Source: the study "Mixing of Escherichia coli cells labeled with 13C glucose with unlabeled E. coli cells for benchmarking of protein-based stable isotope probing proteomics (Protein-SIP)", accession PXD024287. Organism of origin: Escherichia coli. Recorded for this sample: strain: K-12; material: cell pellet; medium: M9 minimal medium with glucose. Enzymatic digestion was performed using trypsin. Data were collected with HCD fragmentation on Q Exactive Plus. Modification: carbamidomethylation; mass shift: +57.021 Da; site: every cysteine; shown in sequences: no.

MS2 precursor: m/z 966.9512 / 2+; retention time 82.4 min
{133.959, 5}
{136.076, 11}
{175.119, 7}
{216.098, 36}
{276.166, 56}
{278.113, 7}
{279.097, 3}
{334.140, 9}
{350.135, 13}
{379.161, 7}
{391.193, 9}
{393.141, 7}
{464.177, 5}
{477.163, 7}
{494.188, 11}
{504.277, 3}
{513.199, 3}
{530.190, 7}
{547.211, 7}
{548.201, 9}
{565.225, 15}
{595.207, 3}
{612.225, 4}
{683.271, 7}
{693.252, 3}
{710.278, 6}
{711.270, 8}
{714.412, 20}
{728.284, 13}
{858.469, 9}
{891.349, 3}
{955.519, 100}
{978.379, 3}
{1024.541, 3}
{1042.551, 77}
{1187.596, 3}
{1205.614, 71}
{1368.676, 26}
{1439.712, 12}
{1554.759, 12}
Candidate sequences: {"TNYDAYYSPGSPLLDTR": 0.99}
Calculated mass: 1931.8901 Da
Precursor mass error: -1.2 ppm
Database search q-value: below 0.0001
Protein match: Vitamin B12 transporter BtuB (btuB, P06129)
Protein positions: 247-263
Species: Escherichia coli
Observed mass: 1931.888 Da
Peak assignments:
- immonium Y, 136.076
- y1, 175.119
- b2, 216.098
- y2, 276.166
- int. NY, 278.113
- int. YD, 279.097
- int. YDA, 350.135
- b3, 379.161
- y3, 391.193
- int. NYD, 393.141
- int. NYDA, 464.177
- b4-NH3, 477.163
- b4, 494.188
- y4, 504.277
- int. YDAY, 513.199
- b5-H2O, 547.211
- b5-NH3, 548.201
- b5, 565.225
- b6-H2O, 710.278
- y6, 714.412
- b6, 728.284
- y8, 858.469
- b7, 891.349
- y9, 955.519
- b8, 978.379
- y10-H2O, 1024.541
- y10, 1042.551
- y11-H2O, 1187.596
- y11, 1205.614
- y12, 1368.676
- y13, 1439.712